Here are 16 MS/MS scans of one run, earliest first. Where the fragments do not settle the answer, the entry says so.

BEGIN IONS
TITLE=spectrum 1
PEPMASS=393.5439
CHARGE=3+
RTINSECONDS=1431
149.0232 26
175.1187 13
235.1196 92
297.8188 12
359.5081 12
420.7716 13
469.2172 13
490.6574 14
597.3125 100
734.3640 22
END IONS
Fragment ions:
175.1187,y1 +R
597.3125,y5
734.3640,y6 +H
235.1196,PH internal
Putative IDs:
1) IPPHHPHTSR (prob. 85%)
Molecular formula: C52H79N19O13
Precursor mass error: -0.5 ppm
Explained intensity: 71%
Taxon: Homo sapiens
Neutral mass: 1177.610 Da

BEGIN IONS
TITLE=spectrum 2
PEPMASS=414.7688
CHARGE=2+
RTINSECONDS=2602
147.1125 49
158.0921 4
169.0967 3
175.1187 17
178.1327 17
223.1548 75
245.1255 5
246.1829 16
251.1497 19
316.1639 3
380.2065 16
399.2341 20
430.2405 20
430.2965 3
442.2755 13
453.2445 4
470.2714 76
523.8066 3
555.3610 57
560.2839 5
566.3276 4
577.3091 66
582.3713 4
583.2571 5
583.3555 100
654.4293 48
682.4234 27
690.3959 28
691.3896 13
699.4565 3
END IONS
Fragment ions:
147.1125,y1 +K
246.1829,y2 +V
399.2341,b3 +RIE
470.2714,b4 +A
583.3555,b5 +I
682.4234,b6 +V
453.2445,b4-NH3
566.3276,b5-NH3
442.2755,a4
555.3610,a5
654.4293,a6
Putative IDs:
1) RIEAIVK (prob. 98%)
Molecular formula: C37H69N11O10
Precursor mass error: +0.2 ppm
Explained intensity: 57%
Taxon: Homo sapiens
Neutral mass: 827.523 Da

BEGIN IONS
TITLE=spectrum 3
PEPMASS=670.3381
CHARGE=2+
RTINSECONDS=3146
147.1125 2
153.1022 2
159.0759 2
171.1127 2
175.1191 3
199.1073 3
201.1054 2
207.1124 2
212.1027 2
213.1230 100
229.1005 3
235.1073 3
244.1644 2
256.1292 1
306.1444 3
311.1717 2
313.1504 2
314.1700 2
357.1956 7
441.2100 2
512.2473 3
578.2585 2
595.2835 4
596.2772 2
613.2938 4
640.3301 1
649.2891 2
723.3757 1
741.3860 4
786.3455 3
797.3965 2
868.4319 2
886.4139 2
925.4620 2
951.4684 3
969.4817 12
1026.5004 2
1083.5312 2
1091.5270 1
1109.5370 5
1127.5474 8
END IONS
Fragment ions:
213.1230,y2 +PP
314.1700,y3 +T
159.0759,b2 +GT
256.1292,b3 +P
1026.5004,b10
1127.5474,b11 +T
595.2835,b6-NH3
1109.5370,b11-H2O
171.1127,TP-CO internal
199.1073,TP internal
201.1054,PM-CO internal
212.1027,PN internal
229.1005,PM internal
313.1504,PNT internal
357.1956,PMK internal
441.2100,PNTQ internal
512.2473,PNTQA internal
613.2938,PNTQAT internal
Putative IDs:
1) GTPMKPNTQATPP (prob. 90%)
Molecular formula: C57H94N16O19S
Precursor mass error: +1.1 ppm
Explained intensity: 72%
Taxon: Homo sapiens
Neutral mass: 1338.662 Da

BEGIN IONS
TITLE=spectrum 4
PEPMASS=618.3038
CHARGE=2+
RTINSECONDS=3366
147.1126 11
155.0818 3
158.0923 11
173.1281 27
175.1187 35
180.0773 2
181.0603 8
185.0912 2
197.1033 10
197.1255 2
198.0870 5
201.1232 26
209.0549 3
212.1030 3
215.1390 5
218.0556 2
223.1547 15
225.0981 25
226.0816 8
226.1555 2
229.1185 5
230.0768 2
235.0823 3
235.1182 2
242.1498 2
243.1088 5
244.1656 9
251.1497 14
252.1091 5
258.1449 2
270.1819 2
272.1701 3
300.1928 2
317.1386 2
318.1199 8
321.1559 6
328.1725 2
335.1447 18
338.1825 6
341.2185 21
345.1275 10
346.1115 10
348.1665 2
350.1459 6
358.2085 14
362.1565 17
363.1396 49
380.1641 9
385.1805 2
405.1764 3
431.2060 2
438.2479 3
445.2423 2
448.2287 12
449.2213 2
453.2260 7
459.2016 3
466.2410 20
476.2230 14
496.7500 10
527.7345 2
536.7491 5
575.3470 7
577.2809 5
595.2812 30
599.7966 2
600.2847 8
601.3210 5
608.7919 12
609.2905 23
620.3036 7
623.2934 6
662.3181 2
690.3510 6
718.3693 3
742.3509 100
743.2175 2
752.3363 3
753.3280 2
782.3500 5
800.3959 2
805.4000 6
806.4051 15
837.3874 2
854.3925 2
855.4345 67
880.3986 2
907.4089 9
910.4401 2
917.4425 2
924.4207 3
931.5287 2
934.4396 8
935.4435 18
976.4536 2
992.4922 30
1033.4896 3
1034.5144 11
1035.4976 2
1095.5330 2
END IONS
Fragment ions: -
Putative IDs: not identified
Neutral mass: 1234.593 Da

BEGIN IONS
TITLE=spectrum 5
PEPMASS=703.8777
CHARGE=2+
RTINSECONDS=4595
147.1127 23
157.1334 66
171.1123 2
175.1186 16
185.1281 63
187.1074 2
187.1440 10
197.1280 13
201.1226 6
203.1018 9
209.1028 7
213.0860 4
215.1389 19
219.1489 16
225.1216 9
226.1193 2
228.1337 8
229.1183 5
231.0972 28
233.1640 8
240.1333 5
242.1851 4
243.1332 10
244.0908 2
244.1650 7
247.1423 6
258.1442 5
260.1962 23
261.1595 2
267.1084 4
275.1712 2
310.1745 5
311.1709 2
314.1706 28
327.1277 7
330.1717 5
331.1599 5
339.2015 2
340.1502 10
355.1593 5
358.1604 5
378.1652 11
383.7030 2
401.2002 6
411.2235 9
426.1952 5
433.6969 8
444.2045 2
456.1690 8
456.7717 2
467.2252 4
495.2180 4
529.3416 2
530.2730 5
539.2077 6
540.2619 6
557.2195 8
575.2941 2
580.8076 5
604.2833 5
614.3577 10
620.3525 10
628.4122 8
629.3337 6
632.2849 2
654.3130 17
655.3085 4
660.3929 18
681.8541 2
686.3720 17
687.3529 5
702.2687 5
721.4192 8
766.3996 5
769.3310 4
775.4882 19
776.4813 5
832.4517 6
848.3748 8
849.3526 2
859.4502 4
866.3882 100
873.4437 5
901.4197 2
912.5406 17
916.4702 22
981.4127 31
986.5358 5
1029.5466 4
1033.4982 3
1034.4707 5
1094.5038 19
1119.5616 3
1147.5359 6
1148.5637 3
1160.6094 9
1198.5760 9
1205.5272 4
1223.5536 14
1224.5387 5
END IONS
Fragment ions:
175.1186,y1 +R
529.3416,y5
628.4122,y6 +V
775.4882,y7 +F
912.5406,y8 +H
456.7717,y8++
229.1183,b2 +ID
358.1604,b3 +E
495.2180,b4 +H
632.2849,b5 +H
1119.5616,b10
340.1502,b3-H2O
201.1226,a2
467.2252,a4
604.2833,a5
Putative IDs:
1) IDEHHFVAVALR (prob. 90%)
Molecular formula: C64H99N19O17
Precursor mass error: -4.1 ppm
Explained intensity: 11%
Taxon: Homo sapiens
Neutral mass: 1405.741 Da

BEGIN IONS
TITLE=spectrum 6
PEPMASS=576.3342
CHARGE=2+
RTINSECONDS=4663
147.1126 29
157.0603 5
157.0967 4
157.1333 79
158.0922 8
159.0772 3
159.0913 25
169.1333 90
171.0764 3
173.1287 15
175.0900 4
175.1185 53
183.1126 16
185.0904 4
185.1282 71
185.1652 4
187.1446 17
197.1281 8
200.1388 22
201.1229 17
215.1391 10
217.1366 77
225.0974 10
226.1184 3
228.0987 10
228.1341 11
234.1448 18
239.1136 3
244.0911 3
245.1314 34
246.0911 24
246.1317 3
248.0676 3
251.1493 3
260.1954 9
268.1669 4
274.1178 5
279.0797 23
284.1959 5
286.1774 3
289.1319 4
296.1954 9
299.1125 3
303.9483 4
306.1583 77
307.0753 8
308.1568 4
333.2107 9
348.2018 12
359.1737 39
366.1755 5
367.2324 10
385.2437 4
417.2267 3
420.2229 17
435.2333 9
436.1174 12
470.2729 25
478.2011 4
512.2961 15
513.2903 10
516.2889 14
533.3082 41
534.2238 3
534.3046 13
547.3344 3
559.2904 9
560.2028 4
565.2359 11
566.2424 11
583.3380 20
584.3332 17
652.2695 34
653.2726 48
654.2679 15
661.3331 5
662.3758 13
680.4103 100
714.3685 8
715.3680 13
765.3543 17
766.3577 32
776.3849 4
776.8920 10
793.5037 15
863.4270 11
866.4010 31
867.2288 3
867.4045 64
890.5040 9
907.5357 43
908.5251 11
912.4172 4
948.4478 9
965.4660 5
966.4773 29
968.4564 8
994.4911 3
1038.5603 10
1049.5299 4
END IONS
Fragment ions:
147.1126,y1 +K
333.2107,y3 +SV
470.2729,y4 +H
680.4103,y6 +PL
793.5037,y7 +L
907.5357,y8 +N
1038.5603,y9 +M
245.1314,b2 +LM
359.1737,b3 +N
890.5040,y8-NH3
217.1366,a2
348.2018,PLH internal
435.2333,PLHS internal
534.3046,PLHSV internal
Putative IDs:
1) LMNLPLHSVK (prob. 98%)
Molecular formula: C52H90N14O13S
Precursor mass error: +0.5 ppm
Explained intensity: 25%
Taxon: Homo sapiens
Neutral mass: 1150.654 Da

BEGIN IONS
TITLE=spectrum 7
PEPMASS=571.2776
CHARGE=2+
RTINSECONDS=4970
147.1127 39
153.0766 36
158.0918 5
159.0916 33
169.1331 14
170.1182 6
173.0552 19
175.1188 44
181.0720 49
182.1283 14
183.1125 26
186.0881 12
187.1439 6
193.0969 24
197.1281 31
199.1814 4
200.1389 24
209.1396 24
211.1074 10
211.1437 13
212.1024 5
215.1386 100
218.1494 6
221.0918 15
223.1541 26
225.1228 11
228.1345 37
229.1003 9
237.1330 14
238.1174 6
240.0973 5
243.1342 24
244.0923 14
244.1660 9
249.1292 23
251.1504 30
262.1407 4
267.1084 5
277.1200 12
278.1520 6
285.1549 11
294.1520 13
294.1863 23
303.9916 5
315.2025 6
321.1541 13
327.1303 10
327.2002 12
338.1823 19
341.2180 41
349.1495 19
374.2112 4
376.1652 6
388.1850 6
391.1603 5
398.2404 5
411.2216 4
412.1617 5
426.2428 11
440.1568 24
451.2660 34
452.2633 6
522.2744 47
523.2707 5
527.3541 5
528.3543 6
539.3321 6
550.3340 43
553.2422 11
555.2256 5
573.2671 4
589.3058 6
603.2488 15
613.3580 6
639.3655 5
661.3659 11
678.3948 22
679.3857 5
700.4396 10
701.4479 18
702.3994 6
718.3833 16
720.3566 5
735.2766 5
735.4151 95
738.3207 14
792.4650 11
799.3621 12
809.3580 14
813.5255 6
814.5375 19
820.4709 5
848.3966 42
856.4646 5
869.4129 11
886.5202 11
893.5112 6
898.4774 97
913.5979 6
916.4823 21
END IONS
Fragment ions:
147.1127,y1 +K
589.3058,y5
702.3994,y6 +I
440.1568,b3 +(+42.01)-MEH
553.2422,b4 +I
738.3207,b6 +QG
809.3580,b7 +A
412.1617,a3
159.0916,immonium W
Putative IDs:
1) (+42.01)-MEHIQGAWK (prob. 90%)
Molecular formula: C51H76N14O14S
Precursor mass error: +1.8 ppm
Explained intensity: 9%
Taxon: Homo sapiens
Neutral mass: 1140.541 Da

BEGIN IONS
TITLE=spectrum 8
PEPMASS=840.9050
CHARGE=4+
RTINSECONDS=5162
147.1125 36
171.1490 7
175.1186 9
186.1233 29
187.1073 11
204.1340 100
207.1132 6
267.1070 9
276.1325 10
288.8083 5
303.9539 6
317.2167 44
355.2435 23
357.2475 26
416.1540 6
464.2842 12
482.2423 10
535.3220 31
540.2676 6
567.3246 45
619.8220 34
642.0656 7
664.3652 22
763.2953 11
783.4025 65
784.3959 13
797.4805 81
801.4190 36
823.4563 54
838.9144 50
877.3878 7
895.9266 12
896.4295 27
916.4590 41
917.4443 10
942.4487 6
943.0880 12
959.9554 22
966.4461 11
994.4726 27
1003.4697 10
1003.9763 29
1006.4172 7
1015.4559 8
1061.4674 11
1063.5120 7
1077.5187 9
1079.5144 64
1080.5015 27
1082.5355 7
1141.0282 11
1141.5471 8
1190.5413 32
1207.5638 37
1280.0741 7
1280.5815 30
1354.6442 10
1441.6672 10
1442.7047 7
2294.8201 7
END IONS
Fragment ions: -
Putative IDs: no reliable match
Neutral mass: 3359.591 Da

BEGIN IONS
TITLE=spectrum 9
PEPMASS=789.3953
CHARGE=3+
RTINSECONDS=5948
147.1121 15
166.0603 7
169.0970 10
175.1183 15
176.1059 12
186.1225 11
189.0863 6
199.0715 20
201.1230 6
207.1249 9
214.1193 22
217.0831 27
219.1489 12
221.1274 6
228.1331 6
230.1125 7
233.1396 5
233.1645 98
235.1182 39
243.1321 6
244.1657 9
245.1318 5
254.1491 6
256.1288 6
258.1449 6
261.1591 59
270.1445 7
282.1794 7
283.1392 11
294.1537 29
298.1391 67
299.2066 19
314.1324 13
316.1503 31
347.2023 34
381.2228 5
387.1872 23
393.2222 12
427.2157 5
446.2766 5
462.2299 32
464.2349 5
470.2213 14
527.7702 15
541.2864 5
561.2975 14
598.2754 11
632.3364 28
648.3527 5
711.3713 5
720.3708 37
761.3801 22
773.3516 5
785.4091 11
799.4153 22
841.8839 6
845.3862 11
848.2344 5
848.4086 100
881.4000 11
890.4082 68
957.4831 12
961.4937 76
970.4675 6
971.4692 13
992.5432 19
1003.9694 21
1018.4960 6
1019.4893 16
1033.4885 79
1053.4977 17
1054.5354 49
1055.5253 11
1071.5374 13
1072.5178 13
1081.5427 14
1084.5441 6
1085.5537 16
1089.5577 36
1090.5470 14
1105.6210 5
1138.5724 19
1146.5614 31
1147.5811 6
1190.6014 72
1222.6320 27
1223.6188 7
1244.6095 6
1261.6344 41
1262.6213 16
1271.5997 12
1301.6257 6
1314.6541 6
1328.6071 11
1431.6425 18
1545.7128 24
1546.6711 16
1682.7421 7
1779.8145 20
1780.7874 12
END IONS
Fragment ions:
147.1121,y1 +K
1085.5537,y8
1431.6425,y11 +C(+57.02)GE
1545.7128,y12 +N
773.3516,y12++
1682.7421,y13 +H
841.8839,y13++
1779.8145,y14 +P
890.4082,y14++
1003.9694,y17++ +GGI
1053.4977,y18++ +V
261.1591,b2 +IF
881.4000,y14-H2O++
233.1645,a2
Putative IDs:
1) IFVGGIPHNC(+57.02)GETELREYFK (prob. 90%)
Molecular formula: C107H160N28O31S
Precursor mass error: +4.9 ppm
Explained intensity: 20%
Taxon: Homo sapiens
Neutral mass: 2365.164 Da

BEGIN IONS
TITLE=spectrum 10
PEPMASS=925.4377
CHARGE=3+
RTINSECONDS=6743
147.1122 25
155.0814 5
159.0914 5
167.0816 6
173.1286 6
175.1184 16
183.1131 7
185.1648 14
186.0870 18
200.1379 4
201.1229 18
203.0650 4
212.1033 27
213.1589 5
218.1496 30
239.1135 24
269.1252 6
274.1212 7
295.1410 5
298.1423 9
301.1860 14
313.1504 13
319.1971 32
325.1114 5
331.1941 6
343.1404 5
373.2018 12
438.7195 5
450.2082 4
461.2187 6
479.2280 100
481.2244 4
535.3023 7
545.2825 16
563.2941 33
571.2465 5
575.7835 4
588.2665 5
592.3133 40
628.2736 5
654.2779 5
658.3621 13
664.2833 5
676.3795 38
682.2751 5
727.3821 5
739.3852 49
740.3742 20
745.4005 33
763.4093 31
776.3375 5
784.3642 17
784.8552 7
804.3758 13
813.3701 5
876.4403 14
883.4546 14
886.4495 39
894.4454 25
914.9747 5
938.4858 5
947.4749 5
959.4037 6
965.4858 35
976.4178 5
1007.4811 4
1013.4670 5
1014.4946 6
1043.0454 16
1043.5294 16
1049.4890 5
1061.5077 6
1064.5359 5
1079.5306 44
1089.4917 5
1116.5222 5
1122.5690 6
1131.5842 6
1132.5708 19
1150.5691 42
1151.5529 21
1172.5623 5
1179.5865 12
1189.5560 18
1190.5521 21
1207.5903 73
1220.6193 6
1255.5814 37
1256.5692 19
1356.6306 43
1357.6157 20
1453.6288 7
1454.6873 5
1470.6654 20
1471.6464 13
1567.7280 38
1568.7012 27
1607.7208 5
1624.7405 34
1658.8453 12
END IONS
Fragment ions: -
Putative IDs: no reliable match
Neutral mass: 2773.291 Da

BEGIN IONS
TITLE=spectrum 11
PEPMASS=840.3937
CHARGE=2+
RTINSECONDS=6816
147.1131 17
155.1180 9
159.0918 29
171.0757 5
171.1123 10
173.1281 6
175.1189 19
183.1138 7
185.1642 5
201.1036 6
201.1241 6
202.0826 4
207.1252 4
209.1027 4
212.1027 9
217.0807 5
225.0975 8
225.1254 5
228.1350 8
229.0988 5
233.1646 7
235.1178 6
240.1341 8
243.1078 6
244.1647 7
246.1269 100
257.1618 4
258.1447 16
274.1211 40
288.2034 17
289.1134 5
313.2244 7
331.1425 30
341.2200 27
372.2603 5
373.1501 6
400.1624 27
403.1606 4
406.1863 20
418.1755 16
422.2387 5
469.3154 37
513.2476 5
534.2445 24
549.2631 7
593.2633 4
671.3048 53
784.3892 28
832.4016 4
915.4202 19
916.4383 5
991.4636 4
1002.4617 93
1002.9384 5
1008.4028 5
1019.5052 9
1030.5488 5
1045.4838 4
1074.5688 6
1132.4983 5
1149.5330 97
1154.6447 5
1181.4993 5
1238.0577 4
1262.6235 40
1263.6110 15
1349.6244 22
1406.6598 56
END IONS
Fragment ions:
175.1189,y1 +R
406.1863,y3 +AC(+57.02)
534.2445,y4 +Q
671.3048,y5 +H
784.3892,y6 +L
915.4202,y7 +M
1002.4617,y8 +S
1149.5330,y9 +F
1262.6235,y10 +L
1406.6598,y12 +GS
274.1211,b2 +C(+57.02)L
331.1425,b3 +G
418.1755,b4 +S
1132.4983,y9-NH3
400.1624,b4-H2O
513.2476,b5-H2O
991.4636,b9-H2O
246.1269,a2
171.1123,LG internal
173.1281,SL-CO internal
183.1138,SL-H2O internal
201.1241,SL internal
240.1341,LGS-H2O internal
258.1447,LGS internal
Putative IDs:
1) C(+57.02)LGSLFSMLHQAC(+57.02)R (prob. 99%)
Molecular formula: C70H114N22O20S3
Precursor mass error: -0.8 ppm
Explained intensity: 66%
Taxon: Homo sapiens
Neutral mass: 1678.773 Da

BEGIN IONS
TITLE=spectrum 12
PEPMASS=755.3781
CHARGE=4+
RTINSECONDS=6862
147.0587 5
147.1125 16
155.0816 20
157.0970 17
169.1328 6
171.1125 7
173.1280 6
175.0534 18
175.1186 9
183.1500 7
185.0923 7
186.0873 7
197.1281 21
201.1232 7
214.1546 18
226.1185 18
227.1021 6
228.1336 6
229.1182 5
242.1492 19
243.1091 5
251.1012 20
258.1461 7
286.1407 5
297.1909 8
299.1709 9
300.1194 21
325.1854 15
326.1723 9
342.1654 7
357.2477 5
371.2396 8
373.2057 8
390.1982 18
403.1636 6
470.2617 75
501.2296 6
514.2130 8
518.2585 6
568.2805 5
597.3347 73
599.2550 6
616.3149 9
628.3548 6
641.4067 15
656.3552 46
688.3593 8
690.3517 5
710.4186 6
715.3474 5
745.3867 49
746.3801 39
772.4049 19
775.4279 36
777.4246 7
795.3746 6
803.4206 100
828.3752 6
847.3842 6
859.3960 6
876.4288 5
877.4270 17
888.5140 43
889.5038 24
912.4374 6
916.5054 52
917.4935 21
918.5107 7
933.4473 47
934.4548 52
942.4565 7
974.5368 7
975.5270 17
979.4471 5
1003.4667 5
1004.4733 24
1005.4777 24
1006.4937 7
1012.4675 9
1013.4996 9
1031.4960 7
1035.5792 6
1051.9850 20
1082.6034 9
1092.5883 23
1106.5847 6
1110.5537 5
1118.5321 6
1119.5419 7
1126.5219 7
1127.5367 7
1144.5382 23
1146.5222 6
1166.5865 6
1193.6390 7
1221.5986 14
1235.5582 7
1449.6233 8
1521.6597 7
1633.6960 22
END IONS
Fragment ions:
147.1125,y1 +K
373.2057,y3 +PE
470.2617,y4 +P
1082.6034,y9
1003.4667,y17++
1051.9850,y18++ +P
656.3552,b6
803.4206,b7 +F
916.5054,b8 +I
715.3474,b13++
258.1461,y2-H2O
628.3548,a6
775.4279,a7
888.5140,a8
300.1194,PSD internal
371.2396,IRT internal
514.2130,PSDVD internal
Putative IDs:
1) GRPITMFIPSDVDNYDDIRTELPPEK (prob. 90%)
Molecular formula: C133H208N34O44S
Precursor mass error: +0.9 ppm
Explained intensity: 31%
Taxon: Homo sapiens
Neutral mass: 3017.483 Da

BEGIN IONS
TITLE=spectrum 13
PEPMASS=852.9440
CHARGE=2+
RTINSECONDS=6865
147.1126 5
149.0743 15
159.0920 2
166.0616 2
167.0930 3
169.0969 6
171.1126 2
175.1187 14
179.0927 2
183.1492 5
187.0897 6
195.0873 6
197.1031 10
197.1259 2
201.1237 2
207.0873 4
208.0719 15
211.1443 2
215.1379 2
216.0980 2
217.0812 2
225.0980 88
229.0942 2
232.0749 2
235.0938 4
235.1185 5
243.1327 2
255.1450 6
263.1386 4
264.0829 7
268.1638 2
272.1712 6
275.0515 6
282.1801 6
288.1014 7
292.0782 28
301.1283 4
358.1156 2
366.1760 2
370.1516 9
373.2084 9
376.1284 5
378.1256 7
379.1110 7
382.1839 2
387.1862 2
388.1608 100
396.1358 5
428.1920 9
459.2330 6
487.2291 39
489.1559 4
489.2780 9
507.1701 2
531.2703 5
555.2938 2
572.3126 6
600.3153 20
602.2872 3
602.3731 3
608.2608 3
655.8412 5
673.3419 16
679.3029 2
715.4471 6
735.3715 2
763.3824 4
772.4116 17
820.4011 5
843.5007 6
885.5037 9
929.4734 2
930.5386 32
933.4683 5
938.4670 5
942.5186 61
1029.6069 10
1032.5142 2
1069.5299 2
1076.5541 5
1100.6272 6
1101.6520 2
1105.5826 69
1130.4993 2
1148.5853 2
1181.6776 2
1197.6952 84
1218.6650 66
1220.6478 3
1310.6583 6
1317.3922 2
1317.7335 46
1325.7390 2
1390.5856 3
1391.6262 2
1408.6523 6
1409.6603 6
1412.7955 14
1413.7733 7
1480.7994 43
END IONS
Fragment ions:
175.1187,y1 +R
272.1712,y2 +P
531.2703,y4 +MQ
673.3419,y6 +AA
772.4116,y7 +V
885.5037,y8 +L
942.5186,y9 +G
1105.5826,y10 +Y
1218.6650,y11 +L
1317.7335,y12 +V
1480.7994,y13 +Y
225.0980,b2 +SH
388.1608,b3 +Y
487.2291,b4 +V
600.3153,b5 +L
763.3824,b6 +Y
820.4011,b7 +G
255.1450,y2-NH3
207.0873,b2-H2O
370.1516,b3-H2O
197.1031,a2
459.2330,a4
171.1126,GL internal
263.1386,YV internal
301.1283,HY internal
Putative IDs:
1) SHYVLYGLVAAMQPR (prob. 99%)
Molecular formula: C78H121N21O20S
Precursor mass error: -4.9 ppm
Explained intensity: 59%
Taxon: Homo sapiens
Neutral mass: 1703.873 Da

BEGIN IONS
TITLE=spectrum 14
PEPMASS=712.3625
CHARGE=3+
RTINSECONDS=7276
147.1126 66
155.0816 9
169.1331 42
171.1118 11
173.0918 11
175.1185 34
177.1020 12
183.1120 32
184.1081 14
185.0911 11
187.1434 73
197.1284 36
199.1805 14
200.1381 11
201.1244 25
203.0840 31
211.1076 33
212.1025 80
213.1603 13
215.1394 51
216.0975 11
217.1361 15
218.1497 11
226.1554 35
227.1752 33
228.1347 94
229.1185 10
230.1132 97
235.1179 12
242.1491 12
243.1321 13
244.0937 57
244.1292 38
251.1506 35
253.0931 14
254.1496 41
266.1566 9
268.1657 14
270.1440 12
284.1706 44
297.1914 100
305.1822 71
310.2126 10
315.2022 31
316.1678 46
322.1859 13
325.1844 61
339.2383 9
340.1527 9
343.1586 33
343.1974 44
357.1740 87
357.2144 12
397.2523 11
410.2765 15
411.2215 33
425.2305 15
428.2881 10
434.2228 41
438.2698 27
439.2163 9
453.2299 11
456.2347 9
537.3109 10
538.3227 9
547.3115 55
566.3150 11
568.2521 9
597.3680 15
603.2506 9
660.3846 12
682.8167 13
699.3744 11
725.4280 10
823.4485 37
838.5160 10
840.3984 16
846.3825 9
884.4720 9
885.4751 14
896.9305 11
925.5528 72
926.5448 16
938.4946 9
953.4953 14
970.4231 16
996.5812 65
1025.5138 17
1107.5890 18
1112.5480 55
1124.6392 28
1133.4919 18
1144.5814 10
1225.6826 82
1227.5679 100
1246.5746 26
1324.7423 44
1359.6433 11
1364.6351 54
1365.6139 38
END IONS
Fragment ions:
147.1126,y1 +K
218.1497,y2 +A
305.1822,y3 +S
434.2228,y4 +E
547.3115,y5 +L
660.3846,y6 +L
823.4485,y7 +Y
938.4946,y8 +D
1025.5138,y9 +S
1112.5480,y10 +S
1227.5679,y11 +D
1364.6351,y12 +H
682.8167,y12++
840.3984,y15++ +MAL
896.9305,y16++ +I
953.4953,y17++ +L
230.1132,b3 +AGT
343.1974,b4 +L
200.1381,y2-H2O
201.1244,y2-NH3
322.1859,y6-NH3++
212.1025,b3-H2O
325.1844,b4-H2O
438.2698,b5-H2O
315.2022,a4
316.1678,IMA internal
453.2299,MALH internal
Putative IDs:
1) AGTLIMALHDSSDYLLESAK (prob. 99%)
Molecular formula: C93H151N23O32S
Precursor mass error: +1.9 ppm
Explained intensity: 36%
Taxon: Homo sapiens
Neutral mass: 2134.066 Da

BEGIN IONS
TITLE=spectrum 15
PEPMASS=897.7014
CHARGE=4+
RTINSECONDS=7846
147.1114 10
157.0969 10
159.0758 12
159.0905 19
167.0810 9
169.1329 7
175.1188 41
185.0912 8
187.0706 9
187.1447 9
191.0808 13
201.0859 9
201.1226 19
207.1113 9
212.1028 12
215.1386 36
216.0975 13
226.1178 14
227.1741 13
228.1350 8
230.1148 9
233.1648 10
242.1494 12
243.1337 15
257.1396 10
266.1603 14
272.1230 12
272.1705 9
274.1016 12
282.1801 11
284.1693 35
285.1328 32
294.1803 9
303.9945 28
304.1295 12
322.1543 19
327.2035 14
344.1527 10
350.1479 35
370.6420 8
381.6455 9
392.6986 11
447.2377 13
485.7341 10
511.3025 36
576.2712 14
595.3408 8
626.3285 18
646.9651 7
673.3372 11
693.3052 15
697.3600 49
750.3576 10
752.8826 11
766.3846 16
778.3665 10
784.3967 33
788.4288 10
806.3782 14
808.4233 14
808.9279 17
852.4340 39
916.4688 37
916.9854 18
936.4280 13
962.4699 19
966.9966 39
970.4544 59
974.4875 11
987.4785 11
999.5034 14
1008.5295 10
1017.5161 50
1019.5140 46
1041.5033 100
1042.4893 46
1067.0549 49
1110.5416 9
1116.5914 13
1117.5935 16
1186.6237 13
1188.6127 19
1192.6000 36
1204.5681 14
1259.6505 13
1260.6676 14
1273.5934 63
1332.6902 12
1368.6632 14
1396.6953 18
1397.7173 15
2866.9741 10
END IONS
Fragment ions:
147.1114,y1 +K
284.1693,y2 +H
447.2377,y3 +Y
576.2712,y4 +E
788.4288,y6 +LV
974.4875,y8 +AD
1188.6127,y10 +TL
1259.6505,y11 +A
1396.6953,y12 +H
1192.6000,y21++
285.1328,b2 +HF
511.3025,b4 +LI
626.3285,b5 +D
697.3600,b6 +A
784.3967,b7 +S
392.6986,b7++
970.4544,b9 +AD
485.7341,b9++
1041.5033,b10 +A
1204.5681,b11 +Y
266.1603,y2-H2O
1067.0549,y19-NH3++
766.3846,b7-H2O
1273.5934,b12-H2O
257.1396,a2
272.1230,GVD internal
274.1016,DAS internal
Putative IDs:
1) HFLIDASADAYSFLGVDQLQHATLADLVEYHK (prob. 99%)
Molecular formula: C164H243N41O50
Precursor mass error: +0.9 ppm
Explained intensity: 40%
Taxon: Homo sapiens
Neutral mass: 3586.776 Da

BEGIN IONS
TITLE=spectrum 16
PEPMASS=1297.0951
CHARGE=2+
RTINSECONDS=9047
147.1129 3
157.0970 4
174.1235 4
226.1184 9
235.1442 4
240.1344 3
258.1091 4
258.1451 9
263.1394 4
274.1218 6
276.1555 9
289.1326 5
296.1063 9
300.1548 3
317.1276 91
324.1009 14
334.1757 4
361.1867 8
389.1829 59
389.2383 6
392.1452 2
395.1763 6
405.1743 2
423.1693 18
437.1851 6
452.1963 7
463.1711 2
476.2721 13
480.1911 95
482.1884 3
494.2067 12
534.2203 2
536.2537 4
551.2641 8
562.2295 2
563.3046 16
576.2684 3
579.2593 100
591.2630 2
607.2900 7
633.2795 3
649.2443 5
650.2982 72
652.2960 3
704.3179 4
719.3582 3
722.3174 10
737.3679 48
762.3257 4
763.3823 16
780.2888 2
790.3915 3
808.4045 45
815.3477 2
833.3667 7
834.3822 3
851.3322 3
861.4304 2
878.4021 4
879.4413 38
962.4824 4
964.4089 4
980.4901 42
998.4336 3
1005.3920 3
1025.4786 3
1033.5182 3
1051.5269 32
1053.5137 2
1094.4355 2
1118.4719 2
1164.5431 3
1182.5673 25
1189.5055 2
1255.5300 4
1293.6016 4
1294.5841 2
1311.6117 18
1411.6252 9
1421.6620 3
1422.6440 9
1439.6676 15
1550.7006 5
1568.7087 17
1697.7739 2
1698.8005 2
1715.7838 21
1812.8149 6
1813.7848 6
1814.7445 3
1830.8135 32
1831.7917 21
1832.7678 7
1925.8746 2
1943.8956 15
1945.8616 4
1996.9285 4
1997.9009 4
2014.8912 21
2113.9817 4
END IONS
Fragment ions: -
Putative IDs: unidentified
Neutral mass: 2592.176 Da

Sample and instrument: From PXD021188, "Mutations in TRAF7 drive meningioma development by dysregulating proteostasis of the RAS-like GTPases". The sample was obtained from Homo sapiens. The study asks how loss of the E3 ubiquitin ligase TRAF7, mutated in meningioma, rewires the proteome of primary meningeal cells. These shotgun proteome runs likely compare TRAF7 knockdown (shTRAF7) with GFP control knockdown (shGFP), in triplicate. Tryptic digests of meningeal cells; about 3 µg peptides on an Ultimate 3000 RSLCnano with in-house C18 column and 140 min gradient, coupled to a Q Exactive HF; data-dependent top-16 acquisition, positive mode, HCD. Recorded for this sample: material: primary meningeal cells; extract: tryptic digest, total proteome. Proteolytic enzyme: trypsin. The experiment used Q Exactive HF as its mass spectrometer.